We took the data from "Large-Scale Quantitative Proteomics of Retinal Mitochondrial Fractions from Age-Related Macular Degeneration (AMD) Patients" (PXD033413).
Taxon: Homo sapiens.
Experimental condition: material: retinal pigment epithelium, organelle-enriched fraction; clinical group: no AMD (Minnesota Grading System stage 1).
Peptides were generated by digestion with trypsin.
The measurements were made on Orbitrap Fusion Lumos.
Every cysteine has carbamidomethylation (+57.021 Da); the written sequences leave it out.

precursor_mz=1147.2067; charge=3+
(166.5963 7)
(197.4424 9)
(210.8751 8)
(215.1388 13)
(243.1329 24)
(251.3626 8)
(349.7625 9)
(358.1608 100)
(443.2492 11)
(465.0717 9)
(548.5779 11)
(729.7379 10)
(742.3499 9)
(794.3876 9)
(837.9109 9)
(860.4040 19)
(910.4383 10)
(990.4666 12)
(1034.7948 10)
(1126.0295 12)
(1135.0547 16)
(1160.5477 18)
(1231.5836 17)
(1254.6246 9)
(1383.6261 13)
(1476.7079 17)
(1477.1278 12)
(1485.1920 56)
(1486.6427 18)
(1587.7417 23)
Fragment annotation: y8 (860.4040); y11 (1160.5477); y12 (1231.5836); y16 (1587.7417); y16++ (794.3876); y17++ (837.9109); y29++ (1485.1920); b2 (243.1329); b3 (358.1608); y22-NH3++ (1126.0295); a2 (215.1388)
Candidate: IEDLPTSESTVHAQEQSPSATASNVATSHSTEK
Confidence: 90%
Molecular formula: C141H227N41O59
Mass error: -1.2 ppm
Share of listed intensity explained: 59%
Cleavages seen: 8 of 32
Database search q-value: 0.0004
Protein's organism: Homo sapiens
Order not fixed by the main ion series: I1-E2, P5-Q16, P18-T21, S23-V25, A26-K33